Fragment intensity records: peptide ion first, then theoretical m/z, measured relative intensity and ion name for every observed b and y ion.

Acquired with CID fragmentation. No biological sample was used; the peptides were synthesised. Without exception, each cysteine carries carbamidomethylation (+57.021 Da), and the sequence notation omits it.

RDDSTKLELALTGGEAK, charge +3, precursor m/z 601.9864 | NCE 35
pic 202.611 / 20 "y4(2+)"
pic 218.150 / 170 "y2"
pic 231.121 / 10 "y5(2+)"
pic 272.135 / 40 "b2"
pic 281.645 / 10 "y6(2+)"
pic 288.125 / 20 "b5(2+)"
pic 338.187 / 20 "y7(2+)"
pic 347.193 / 10 "y3"
pic 352.172 / 20 "b6(2+)"
pic 373.706 / 30 "y8(2+)"
pic 387.162 / 250 "b3"
pic 404.214 / 60 "y4"
pic 408.714 / 230 "b7(2+)"
pic 430.248 / 30 "y9(2+)"
pic 461.235 / 480 "y5"
pic 473.235 / 360 "b8(2+)"
pic 474.194 / 160 "b4"
pic 529.777 / 539 "b9(2+)"
pic 551.311 / 340 "y11(2+)"
pic 562.283 / 669 "y6"
pic 565.296 / 410 "b10(2+)"
pic 575.242 / 410 "b5"
pic 615.359 / 30 "y12(2+)"
pic 621.838 / 260 "b11(2+)"
pic 672.362 / 260 "b12(2+)"
pic 675.367 / 819 "y7"
pic 700.873 / 50 "b13(2+)"
pic 703.337 / 410 "b6"
pic 709.398 / 80 "y14(2+)"
pic 729.383 / 70 "b14(2+)"
pic 746.404 / 999 "y8"
pic 766.912 / 60 "y15(2+)"
pic 793.905 / 659 "b15(2+)"
pic 816.421 / 70 "b7"
pic 824.425 / 40 "y16(2+)"
pic 829.423 / 190 "b16(2+)"
pic 859.488 / 609 "y9"
pic 945.464 / 70 "b8"
pic 988.531 / 310 "y10"
pic 1058.548 / 30 "b9"
pic 1101.615 / 130 "y11"
pic 1129.585 / 40 "b10"

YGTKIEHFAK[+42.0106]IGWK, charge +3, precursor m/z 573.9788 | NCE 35
pic 221.092 / 80 "b2"
pic 322.140 / 50 "b3"
pic 333.192 / 100 "y2"
pic 337.205 / 20 "y5(2+)"
pic 372.724 / 20 "y6(2+)"
pic 390.214 / 230 "y3"
pic 415.214 / 619 "b7(2+)"
pic 446.258 / 350 "y7(2+)"
pic 450.235 / 20 "b4"
pic 488.748 / 260 "b8(2+)"
pic 503.298 / 280 "y4"
pic 514.787 / 420 "y8(2+)"
pic 524.267 / 200 "b9(2+)"
pic 563.319 / 40 "b5"
pic 579.309 / 10 "y9(2+)"
pic 609.319 / 360 "b10(2+)"
pic 635.851 / 160 "y10(2+)"
pic 665.861 / 290 "b11(2+)"
pic 673.403 / 450 "y5"
pic 692.361 / 130 "b6"
pic 694.372 / 330 "b12(2+)"
pic 699.898 / 350 "y11(2+)"
pic 744.440 / 999 "y6"
pic 750.422 / 589 "y12(2+)"
pic 778.933 / 909 "y13(2+)"
pic 787.412 / 260 "b13(2+)"
pic 829.420 / 480 "b7"
pic 891.509 / 659 "y7"
pic 976.489 / 30 "b8"
pic 1028.568 / 30 "y8"
pic 1047.526 / 20 "b9"
pic 1157.610 / 20 "y9"
pic 1217.631 / 10 "b10"
pic 1387.737 / 10 "b12"

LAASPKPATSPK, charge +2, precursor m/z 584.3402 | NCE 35
pic 185.128 / 100 "b2"
pic 244.166 / 180 "y2"
pic 256.166 / 60 "b3"
pic 331.198 / 40 "y3"
pic 343.198 / 90 "b4"
pic 364.719 / 40 "y7(2+)"
pic 413.245 / 140 "y8(2+)"
pic 432.245 / 20 "y4"
pic 440.250 / 20 "b5"
pic 456.761 / 420 "y9(2+)"
pic 492.280 / 390 "y10(2+)"
pic 503.282 / 20 "y5"
pic 511.287 / 10 "b11(2+)"
pic 527.798 / 360 "y11(2+)"
pic 568.345 / 40 "b6"
pic 600.335 / 300 "y6"
pic 728.430 / 50 "y7"
pic 736.435 / 20 "b8"
pic 825.483 / 999 "y8"
pic 837.483 / 80 "b9"
pic 912.515 / 160 "y9"
pic 924.515 / 290 "b10"
pic 983.552 / 190 "y10"
pic 1021.568 / 20 "b11"

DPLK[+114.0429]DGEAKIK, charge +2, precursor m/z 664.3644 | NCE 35
pic 260.197 / 30 "y2"
pic 326.171 / 20 "b3"
pic 459.329 / 30 "y4"
pic 501.783 / 30 "y8(2+)"
pic 558.325 / 60 "y9(2+)"
pic 568.309 / 50 "b4"
pic 591.312 / 20 "b10(2+)"
pic 606.851 / 999 "y10(2+)"
pic 645.393 / 70 "y6"
pic 683.336 / 30 "b5"
pic 760.420 / 90 "y7"
pic 869.400 / 20 "b7"
pic 940.437 / 10 "b8"
pic 1002.558 / 40 "y8"
pic 1068.532 / 30 "b9"
pic 1181.616 / 40 "b10"

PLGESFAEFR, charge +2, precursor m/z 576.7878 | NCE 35
pic 175.119 / 20 "y1"
pic 211.144 / 160 "b2"
pic 268.166 / 50 "b3"
pic 322.187 / 180 "y2"
pic 378.687 / 20 "y6(2+)"
pic 397.208 / 120 "b4"
pic 443.209 / 10 "y7(2+)"
pic 451.230 / 80 "y3"
pic 471.719 / 40 "y8(2+)"
pic 484.240 / 80 "b5"
pic 522.267 / 120 "y4"
pic 528.261 / 70 "y9(2+)"
pic 631.309 / 30 "b6"
pic 669.336 / 140 "y5"
pic 702.346 / 30 "b7"
pic 756.367 / 330 "y6"
pic 831.388 / 100 "b8"
pic 885.410 / 70 "y7"
pic 942.432 / 999 "y8"
pic 978.457 / 20 "b9"
pic 1055.516 / 140 "y9"

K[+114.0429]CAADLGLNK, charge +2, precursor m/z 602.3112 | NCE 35
pic 261.156 / 150 "y2"
pic 272.676 / 20 "y5(2+)"
pic 365.708 / 10 "y7(2+)"
pic 374.240 / 50 "y3"
pic 403.176 / 210 "b2"
pic 415.695 / 10 "b7(2+)"
pic 431.261 / 280 "y4"
pic 472.237 / 10 "b8(2+)"
pic 474.213 / 170 "b3"
pic 481.242 / 10 "y9(2+)"
pic 529.258 / 10 "b9(2+)"
pic 544.345 / 799 "y5"
pic 545.250 / 999 "b4"
pic 659.372 / 230 "y6"
pic 660.277 / 539 "b5"
pic 730.409 / 350 "y7"
pic 773.361 / 200 "b6"
pic 801.446 / 899 "y8"
pic 830.383 / 90 "b7"
pic 943.467 / 220 "b8"
pic 961.477 / 200 "y9"
pic 1057.510 / 90 "b9"

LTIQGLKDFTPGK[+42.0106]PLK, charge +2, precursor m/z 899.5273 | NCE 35
pic 357.250 / 430 "y3"
pic 456.282 / 40 "b4"
pic 513.303 / 50 "b5"
pic 522.790 / 20 "y9(2+)"
pic 527.355 / 50 "y4"
pic 559.316 / 20 "b10(2+)"
pic 584.377 / 60 "y5"
pic 586.837 / 20 "y10(2+)"
pic 626.387 / 110 "b6"
pic 636.353 / 10 "b12(2+)"
pic 643.379 / 40 "y11(2+)"
pic 671.890 / 60 "y12(2+)"
pic 681.429 / 999 "y6"
pic 721.406 / 60 "b13(2+)"
pic 735.919 / 150 "y13(2+)"
pic 754.482 / 90 "b7"
pic 769.932 / 70 "b14(2+)"
pic 782.477 / 290 "y7"
pic 792.461 / 370 "y14(2+)"
pic 826.475 / 40 "b15(2+)"
pic 842.985 / 140 "y15(2+)"
pic 869.509 / 320 "b8"
pic 929.545 / 390 "y8"
pic 1016.578 / 130 "b9"
pic 1044.572 / 739 "y9"
pic 1117.625 / 519 "b10"
pic 1172.667 / 639 "y10"
pic 1214.678 / 40 "b11"
pic 1271.699 / 20 "b12"
pic 1285.751 / 150 "y11"
pic 1342.773 / 450 "y12"
pic 1441.805 / 679 "b13"
pic 1470.832 / 50 "y13"
pic 1538.858 / 10 "b14"
pic 1583.916 / 10 "y14"
pic 1651.942 / 70 "b15"

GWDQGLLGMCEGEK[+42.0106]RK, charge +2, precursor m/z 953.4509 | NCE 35
pic 303.214 / 10 "y2"
pic 359.135 / 50 "b3"
pic 473.319 / 190 "y3"
pic 487.194 / 20 "b4"
pic 540.252 / 20 "y8(2+)"
pic 544.215 / 30 "b5"
pic 568.763 / 30 "y9(2+)"
pic 602.362 / 30 "y4"
pic 625.305 / 70 "y10(2+)"
pic 657.299 / 50 "b6"
pic 659.383 / 280 "y5"
pic 681.847 / 30 "y11(2+)"
pic 710.358 / 170 "y12(2+)"
pic 770.383 / 100 "b7"
pic 774.387 / 410 "y13(2+)"
pic 788.426 / 110 "y6"
pic 802.348 / 40 "b14(2+)"
pic 827.405 / 40 "b8"
pic 831.901 / 400 "y14(2+)"
pic 880.398 / 60 "b15(2+)"
pic 924.940 / 70 "y15(2+)"
pic 948.457 / 20 "y7"
pic 958.445 / 20 "b9"
pic 1079.497 / 190 "y8"
pic 1118.476 / 90 "b10"
pic 1136.519 / 999 "y9"
pic 1247.518 / 50 "b11"
pic 1249.603 / 509 "y10"
pic 1304.540 / 10 "b12"
pic 1362.687 / 70 "y11"
pic 1419.708 / 130 "y12"
pic 1433.582 / 40 "b13"
pic 1547.767 / 10 "y13"
pic 1603.688 / 10 "b14"
pic 1662.794 / 10 "y14"

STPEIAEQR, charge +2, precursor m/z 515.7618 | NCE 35
pic 189.087 / 20 "b2"
pic 303.178 / 20 "y2"
pic 421.722 / 999 "y7(2+)"
pic 432.220 / 30 "y3"
pic 503.257 / 50 "y4"
pic 528.266 / 10 "b5"
pic 599.304 / 10 "b6"
pic 616.341 / 30 "y5"
pic 842.437 / 90 "y7"

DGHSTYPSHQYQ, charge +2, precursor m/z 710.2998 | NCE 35
pic 310.115 / 230 "b3"
pic 379.659 / 50 "b7(2+)"
pic 380.175 / 30 "y6(2+)"
pic 397.147 / 90 "b4"
pic 438.198 / 50 "y3"
pic 491.704 / 60 "b9(2+)"
pic 498.194 / 110 "b5"
pic 555.734 / 330 "b10(2+)"
pic 575.257 / 110 "y4"
pic 624.276 / 280 "y10(2+)"
pic 637.265 / 829 "b11(2+)"
pic 652.786 / 220 "y11(2+)"
pic 661.258 / 559 "b6"
pic 662.289 / 190 "y5"
pic 758.310 / 40 "b7"
pic 759.342 / 999 "y6"
pic 845.342 / 40 "b8"
pic 922.405 / 280 "y7"
pic 982.401 / 170 "b9"
pic 1023.453 / 180 "y8"
pic 1110.460 / 480 "b10"
pic 1273.523 / 340 "b11"